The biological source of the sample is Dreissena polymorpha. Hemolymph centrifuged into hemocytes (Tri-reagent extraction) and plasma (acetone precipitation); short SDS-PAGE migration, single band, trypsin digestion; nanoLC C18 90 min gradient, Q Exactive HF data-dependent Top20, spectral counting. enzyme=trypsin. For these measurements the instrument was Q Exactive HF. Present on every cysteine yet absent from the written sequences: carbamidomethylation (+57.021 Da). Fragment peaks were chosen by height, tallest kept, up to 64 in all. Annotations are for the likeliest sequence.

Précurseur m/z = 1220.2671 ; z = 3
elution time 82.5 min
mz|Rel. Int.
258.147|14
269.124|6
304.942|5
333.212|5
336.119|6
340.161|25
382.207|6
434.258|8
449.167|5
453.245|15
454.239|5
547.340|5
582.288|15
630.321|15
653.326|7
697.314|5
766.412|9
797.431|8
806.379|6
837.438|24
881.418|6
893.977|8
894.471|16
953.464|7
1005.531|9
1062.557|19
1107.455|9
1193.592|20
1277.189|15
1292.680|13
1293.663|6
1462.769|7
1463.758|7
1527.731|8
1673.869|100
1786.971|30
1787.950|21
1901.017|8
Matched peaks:
ion	m/z
y3 +SVK	333.212
y4 +T	434.258
y5 +I	547.340
y7 +YS	797.431
y9 +HA	1005.531
y10 +G	1062.557
y11 +M	1193.592
y12 +V	1292.680
y14 +GL	1462.769
y16 +PN	1673.869
y16^2	837.438
y17 +L	1786.971
y17^2	893.977
b3 +GSL	258.147
b11	1107.455
internal PNG	269.124
internal PNQ	340.161
internal LPNG	382.207
internal PNQL	453.245
internal PNQLE	582.288
internal PNQLEA	653.326
y17^2 M+1	894.471
Proposed peptide: GSLMGCSIDADPNQLEAILPNGLVMGHAYSITSVK (90%)
Modified residues: only the fixed ones; Chemical formula: C157H256N42O52S3; Calculated monoisotopic mass: 3657.7841 Da; Intensity explained: 74%; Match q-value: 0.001; Protein: Calpain catalytic domain-containing protein (DPMN_099114, A0A9D4LEW5); Taxon: Dreissena polymorpha; Neutral mass: 3657.779 Da